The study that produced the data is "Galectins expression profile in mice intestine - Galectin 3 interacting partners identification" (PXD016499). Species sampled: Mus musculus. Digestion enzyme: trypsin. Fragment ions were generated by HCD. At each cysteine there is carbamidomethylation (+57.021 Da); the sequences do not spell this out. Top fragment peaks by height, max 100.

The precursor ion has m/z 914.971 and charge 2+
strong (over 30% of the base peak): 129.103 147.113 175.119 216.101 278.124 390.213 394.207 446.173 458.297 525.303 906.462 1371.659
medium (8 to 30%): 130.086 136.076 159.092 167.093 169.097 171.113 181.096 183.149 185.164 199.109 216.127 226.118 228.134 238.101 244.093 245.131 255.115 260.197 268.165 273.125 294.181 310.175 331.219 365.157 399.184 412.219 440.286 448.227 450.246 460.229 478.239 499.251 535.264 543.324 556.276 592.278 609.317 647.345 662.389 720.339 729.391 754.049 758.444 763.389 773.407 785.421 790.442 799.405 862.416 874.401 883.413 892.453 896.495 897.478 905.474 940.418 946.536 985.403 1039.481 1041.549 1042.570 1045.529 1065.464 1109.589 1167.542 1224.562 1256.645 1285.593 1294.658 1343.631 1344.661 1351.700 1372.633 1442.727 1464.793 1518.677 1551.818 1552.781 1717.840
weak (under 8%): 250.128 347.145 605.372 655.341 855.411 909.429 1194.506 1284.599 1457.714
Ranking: unassigned
Precursor neutral mass: 1827.927 Da